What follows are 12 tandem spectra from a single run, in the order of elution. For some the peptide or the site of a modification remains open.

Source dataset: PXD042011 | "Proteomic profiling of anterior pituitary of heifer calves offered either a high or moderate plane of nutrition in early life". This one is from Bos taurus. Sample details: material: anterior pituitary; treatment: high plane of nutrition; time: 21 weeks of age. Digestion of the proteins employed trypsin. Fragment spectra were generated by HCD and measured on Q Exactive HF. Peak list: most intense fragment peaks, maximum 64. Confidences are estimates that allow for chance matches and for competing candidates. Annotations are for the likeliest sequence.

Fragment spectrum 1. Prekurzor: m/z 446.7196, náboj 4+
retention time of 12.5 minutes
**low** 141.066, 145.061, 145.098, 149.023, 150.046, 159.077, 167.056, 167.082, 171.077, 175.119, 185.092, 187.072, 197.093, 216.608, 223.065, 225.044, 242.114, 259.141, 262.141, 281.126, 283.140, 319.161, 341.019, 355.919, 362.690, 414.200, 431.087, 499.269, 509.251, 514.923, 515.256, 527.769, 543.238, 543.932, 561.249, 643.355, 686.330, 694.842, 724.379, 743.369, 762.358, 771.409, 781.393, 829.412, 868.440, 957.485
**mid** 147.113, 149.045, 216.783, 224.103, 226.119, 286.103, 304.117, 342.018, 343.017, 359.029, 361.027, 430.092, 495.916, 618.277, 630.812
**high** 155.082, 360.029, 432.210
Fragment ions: nothing assigned
Matches: none found

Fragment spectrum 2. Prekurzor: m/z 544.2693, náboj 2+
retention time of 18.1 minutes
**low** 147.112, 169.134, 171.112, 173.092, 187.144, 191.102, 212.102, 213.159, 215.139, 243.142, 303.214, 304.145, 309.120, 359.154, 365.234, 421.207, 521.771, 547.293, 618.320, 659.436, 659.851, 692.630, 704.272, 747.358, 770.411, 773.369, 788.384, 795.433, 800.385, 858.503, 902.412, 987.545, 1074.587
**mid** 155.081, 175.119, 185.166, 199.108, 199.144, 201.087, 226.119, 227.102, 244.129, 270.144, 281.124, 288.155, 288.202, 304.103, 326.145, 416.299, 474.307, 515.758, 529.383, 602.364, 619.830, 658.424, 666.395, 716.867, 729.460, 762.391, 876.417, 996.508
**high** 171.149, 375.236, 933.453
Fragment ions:
| m/z | ion |
|---|---|
| 155.081 | b2 |
| 175.119 | y1 |
| 212.102 | b3 |
| 288.202 | y2 |
| 309.120 | b4-NH3 |
| 326.145 | b4 |
| 375.236 | y3 |
| 474.307 | y4 |
| 515.758 | y9(2+) |
| 602.364 | y5 |
| 762.391 | y6 |
| 933.453 | y8 |
Matches: {"GPGNC[Carbamidomethyl]QVSLR": "high, 99%"}
Molecular formula: C43H74N16O15S

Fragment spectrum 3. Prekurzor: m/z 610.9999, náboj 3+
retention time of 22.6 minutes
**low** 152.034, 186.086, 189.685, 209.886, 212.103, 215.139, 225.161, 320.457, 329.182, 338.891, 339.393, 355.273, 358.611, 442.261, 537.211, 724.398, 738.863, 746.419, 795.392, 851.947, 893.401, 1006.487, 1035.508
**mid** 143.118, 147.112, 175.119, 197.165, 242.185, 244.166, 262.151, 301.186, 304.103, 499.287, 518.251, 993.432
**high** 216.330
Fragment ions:
| m/z | ion |
|---|---|
| 147.112 | y1 |
| 225.161 | b2-NH3 |
| 242.185 | b2 |
| 244.166 | y2 |
| 301.186 | y3 |
| 329.182 | int GTAV |
| 355.273 | b3 |
| 499.287 | y5 |
| 738.863 | y14(2+) |
| 746.419 | y15-H3PO4(2+) |
| 795.392 | y15(2+) |
| 851.947 | y16(2+) |
Matches: {"KLIGTAVPQRTS[Phospho]PTGPK": "medium, 75%", "KLIGTAVPQRT[Phospho]SPTGPK": "very low, 10%", "anything else": "very low, 15%"}
Too few site-determining ions to place the modification firmly.
Protein: Microtubule-associated protein RP/EB family member 3 (MAPRE3, A0AAF6DLX7) | Protein positions: 167-183

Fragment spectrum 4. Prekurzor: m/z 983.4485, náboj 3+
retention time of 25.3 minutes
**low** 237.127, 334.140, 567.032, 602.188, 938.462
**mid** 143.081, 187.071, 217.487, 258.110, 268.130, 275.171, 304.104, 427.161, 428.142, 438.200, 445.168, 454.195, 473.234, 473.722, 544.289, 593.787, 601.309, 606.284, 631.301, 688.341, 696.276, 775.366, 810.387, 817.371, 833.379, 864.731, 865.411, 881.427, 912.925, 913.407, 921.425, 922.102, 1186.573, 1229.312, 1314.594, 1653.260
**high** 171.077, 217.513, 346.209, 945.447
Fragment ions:
| m/z | ion |
|---|---|
| 187.071 | b2 |
| 268.130 | int P[Oxidation]GP |
| 275.171 | y3 |
| 346.209 | y4 |
| 438.200 | int P[Oxidation]GPP[Oxidation]G |
| 454.195 | b5 |
| 473.234 | y10(2+) |
| 593.787 | y13(2+) |
| 631.301 | y7 |
| 817.371 | y9 |
| 912.925 | y20(2+) |
| 921.425 | y31(3+) |
| 945.447 | y10 |
| 1186.573 | y13 |
Matches: {"GEP[Oxidation]GPP[Oxidation]GPAGFAGPP[Oxidation]GADGQP[Oxidation]GAKGEP[Oxidation]GDAGAK": "very low, 30%", "anything else": "medium, 70%"}

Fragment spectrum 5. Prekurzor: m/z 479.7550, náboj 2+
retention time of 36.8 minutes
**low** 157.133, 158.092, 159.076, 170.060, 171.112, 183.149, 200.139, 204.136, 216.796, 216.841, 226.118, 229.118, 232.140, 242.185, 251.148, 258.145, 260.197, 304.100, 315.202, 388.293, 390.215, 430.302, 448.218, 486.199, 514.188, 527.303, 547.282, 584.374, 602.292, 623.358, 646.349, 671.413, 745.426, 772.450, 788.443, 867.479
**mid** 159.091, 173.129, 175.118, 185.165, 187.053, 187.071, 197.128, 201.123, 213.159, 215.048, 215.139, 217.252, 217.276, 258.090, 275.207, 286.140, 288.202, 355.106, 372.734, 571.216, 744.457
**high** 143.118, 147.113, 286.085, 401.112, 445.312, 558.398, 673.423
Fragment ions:
| m/z | ion |
|---|---|
| 143.118 | int LG-CO |
| 147.113 | y1 |
| 159.076 | int AD-CO |
| 171.112 | int LG |
| 187.053 | a2 |
| 187.071 | int AD |
| 201.123 | int DL-CO |
| 215.048 | b2 |
| 229.118 | int DL |
| 242.185 | int LK |
| 258.090 | a3 |
| 275.207 | y2 |
| 286.085 | b3 |
| 286.140 | int DLG |
| 372.734 | y7(2+) |
| 388.293 | y3 |
| 401.112 | b4 |
| 445.312 | y4 |
| 558.398 | y5 |
| 571.216 | b6 |
| 673.423 | y6 |
| 744.457 | y7 |
Matches: {"C[Pyro-carbamidomethyl]AADLGLKK": "medium, 75%", "anything else": "very low, 25%"}

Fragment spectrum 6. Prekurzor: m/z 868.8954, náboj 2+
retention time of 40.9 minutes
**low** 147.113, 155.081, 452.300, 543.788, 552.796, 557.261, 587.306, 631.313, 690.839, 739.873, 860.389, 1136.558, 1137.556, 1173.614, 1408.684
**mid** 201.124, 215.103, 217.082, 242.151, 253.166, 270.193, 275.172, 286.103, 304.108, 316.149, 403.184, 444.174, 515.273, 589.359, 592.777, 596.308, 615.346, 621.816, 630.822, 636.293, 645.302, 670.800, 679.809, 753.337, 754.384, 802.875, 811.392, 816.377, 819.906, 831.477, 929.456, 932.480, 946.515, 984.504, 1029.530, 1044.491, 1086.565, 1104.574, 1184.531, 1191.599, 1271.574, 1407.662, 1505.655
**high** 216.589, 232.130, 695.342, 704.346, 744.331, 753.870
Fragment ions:
| m/z | ion |
|---|---|
| 215.103 | y2-NH3 |
| 217.082 | int SE |
| 232.130 | y2 |
| 253.166 | b2-NH3 |
| 270.193 | b2 |
| 316.149 | int LDS |
| 403.184 | int SSEV |
| 452.300 | b4-H3PO4 |
| 552.796 | b10-H3PO4(2+) |
| 557.261 | b9-H2O(2+) |
| 589.359 | b5-H3PO4 |
| 592.777 | b10-H2O(2+) |
| 596.308 | b11-H3PO4(2+) |
| 636.293 | b11-H2O(2+) |
| 645.302 | b11(2+) |
| 679.809 | b12-H2O(2+) |
| 704.346 | b13-H3PO4(2+) |
| 744.331 | b13-H2O(2+) |
| 753.337 | b13(2+) |
| 802.875 | b14(2+) |
| 816.377 | b6 |
| 819.906 | precursor-H3PO4(2+) |
| 831.477 | b7-H3PO4 |
| 860.389 | precursor-NH3(2+) |
| 929.456 | b7 |
| 946.515 | b8-H3PO4 |
| 1044.491 | b8 |
| 1104.574 | b10-H3PO4 |
| 1271.574 | b11-H2O |
| 1505.655 | b13 |
Matches: {"IRIS[Phospho]HELDSASSEVN": "high, 98%"}
Molecular formula: C68H114N21O30P

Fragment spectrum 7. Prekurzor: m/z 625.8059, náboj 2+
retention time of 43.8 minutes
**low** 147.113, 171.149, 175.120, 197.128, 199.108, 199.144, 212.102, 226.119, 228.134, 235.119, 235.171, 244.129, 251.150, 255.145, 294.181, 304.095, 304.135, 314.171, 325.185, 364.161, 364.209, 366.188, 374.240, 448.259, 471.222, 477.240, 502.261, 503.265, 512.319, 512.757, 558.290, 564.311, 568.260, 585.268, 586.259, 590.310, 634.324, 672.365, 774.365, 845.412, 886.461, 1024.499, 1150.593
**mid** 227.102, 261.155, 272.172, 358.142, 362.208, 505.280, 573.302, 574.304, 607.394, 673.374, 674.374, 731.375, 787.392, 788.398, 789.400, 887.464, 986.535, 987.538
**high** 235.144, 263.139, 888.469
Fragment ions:
| m/z | ion |
|---|---|
| 147.113 | y1 |
| 199.108 | a2 |
| 227.102 | b2 |
| 294.181 | y2 |
| 364.161 | b3 |
| 477.240 | b4 |
| 512.757 | y8(2+) |
| 558.290 | y4 |
| 774.365 | y6 |
| 1024.499 | y8 |
Matches: {"PEHLTDTYFK": "medium, 75%", "anything else": "very low, 25%"}

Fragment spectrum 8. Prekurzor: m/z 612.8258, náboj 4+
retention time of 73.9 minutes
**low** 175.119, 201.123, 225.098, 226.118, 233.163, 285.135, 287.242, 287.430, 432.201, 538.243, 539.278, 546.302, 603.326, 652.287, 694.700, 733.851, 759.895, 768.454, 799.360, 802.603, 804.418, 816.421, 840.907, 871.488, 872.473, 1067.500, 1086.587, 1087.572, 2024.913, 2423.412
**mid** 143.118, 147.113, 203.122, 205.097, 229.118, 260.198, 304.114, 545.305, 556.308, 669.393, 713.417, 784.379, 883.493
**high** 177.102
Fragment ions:
| m/z | ion |
|---|---|
| 175.119 | y1 |
| 226.118 | b2-NH3 |
| 539.278 | b5-NH3 |
| 556.308 | b5 |
| 669.393 | b6 |
| 733.851 | y13(2+) |
| 768.454 | b7 |
| 784.379 | y14(2+) |
| 840.907 | y15(2+) |
| 1067.500 | y10 |
Matches: {"[Carbamidomethyl]-KGDVVIVLTGWRPGSGFTNTMR": "very low, 25%", "K[Carbamidomethyl]GDVVIVLTGWRPGSGFTNTMR": "very low, 10%", "anything else": "medium, 65%"}
Too few site-determining ions to place the modification firmly.

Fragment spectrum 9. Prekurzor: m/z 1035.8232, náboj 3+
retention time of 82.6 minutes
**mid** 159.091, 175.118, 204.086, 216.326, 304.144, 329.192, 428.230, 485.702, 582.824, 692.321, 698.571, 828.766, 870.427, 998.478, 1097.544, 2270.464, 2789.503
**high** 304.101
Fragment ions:
| m/z | ion |
|---|---|
| 159.091 | imm W |
| 175.118 | y1 |
| 329.192 | y3 |
| 428.230 | b4 |
| 870.427 | y8 |
| 998.478 | y10 |
| 1097.544 | y11 |
Matches: {"LGWAMTSADLNQDGYGDLVVGAPGYSHPGR isolated at M+1": "low, 60%", "anything else": "low, 40%"}

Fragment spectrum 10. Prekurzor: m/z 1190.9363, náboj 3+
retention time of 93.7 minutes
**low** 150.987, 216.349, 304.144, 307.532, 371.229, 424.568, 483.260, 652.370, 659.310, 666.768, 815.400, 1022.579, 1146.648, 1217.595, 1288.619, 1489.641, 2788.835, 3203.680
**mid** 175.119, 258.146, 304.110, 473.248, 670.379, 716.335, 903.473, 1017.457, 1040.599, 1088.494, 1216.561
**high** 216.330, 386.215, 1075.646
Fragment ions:
| m/z | ion |
|---|---|
| 175.119 | y1 |
| 258.146 | b3 |
| 371.229 | b4 |
| 386.215 | y4 |
| 473.248 | y5 |
| 483.260 | int PTNAV |
| 659.310 | y7 |
| 716.335 | y8 |
| 815.400 | y9 |
| 1017.457 | y11 |
| 1022.579 | b11-H2O |
| 1040.599 | b11 |
| 1088.494 | y12 |
| 1216.561 | y13 |
| 1489.641 | y16 |
Matches: {"SAVLPSTLTGIPTNAVSVVSSVDSAQASDVGGESPGGR isolated at M+1": "fairly high, 90%"}
Molecular formula: C149H249N43O58 | Protein: Lipopolysaccharide-responsive and beige-like anchor protein (LRBA, A0A3Q1MGD3) | Protein positions: 1734-1771

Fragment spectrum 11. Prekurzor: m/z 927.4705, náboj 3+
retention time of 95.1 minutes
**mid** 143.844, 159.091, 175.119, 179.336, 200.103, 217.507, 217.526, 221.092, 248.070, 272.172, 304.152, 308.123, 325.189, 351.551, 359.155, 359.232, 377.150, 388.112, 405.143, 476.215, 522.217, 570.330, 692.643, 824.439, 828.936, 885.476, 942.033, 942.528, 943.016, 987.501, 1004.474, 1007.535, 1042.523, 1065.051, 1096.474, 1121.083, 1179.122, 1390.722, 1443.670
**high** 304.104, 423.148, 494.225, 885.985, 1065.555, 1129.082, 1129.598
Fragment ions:
| m/z | ion |
|---|---|
| 175.119 | y1 |
| 221.092 | b2 |
| 308.123 | b3 |
| 359.155 | int GSDV |
| 405.143 | b4-H2O |
| 423.148 | b4 |
| 522.217 | b5 |
| 570.330 | y6-H2O |
| 828.936 | y16(2+) |
| 885.476 | y17(2+) |
| 885.985 | y17(2+) 13C |
| 942.033 | y18(2+) |
| 942.528 | y18(2+) 13C |
| 1007.535 | y19(2+) |
| 1065.051 | y20(2+) |
| 1065.555 | y20(2+) 13C |
| 1129.082 | y21(2+) |
Matches: {"YGSDVQDMILSNAMADRIPIAVSGVR isolated at M+2": "fairly high, 90%"}
Molecular formula: C118H196N34O39S2

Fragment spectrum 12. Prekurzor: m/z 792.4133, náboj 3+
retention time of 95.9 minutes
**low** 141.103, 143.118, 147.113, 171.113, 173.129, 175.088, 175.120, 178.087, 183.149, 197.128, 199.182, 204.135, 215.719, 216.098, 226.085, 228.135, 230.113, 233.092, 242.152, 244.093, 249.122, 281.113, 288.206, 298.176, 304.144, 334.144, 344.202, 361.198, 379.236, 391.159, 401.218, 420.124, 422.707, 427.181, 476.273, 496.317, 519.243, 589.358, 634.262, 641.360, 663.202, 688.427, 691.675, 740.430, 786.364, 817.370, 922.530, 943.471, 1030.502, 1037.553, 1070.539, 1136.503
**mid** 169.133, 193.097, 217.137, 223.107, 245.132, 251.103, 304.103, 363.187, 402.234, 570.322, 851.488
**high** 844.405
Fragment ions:
| m/z | ion |
|---|---|
| 147.113 | y1 |
| 217.137 | a2 |
| 245.132 | b2 |
| 298.176 | int PVT |
| 344.202 | b3 |
| 422.707 | y7(2+) |
| 519.243 | y4 |
| 634.262 | y5 |
| 641.360 | b6 |
| 740.430 | b7 |
| 844.405 | y7 |
| 943.471 | y8 |
| 1030.502 | y9 |
Matches: {"LMVPVTVVFTQESVPLDDQEK isolated at M+1": "high, 99%"}
Molecular formula: C106H172N24O35S | Protein: GPI-anchor transamidase component PIGS (PIGS, Q3SZL5) | Protein positions: 61-81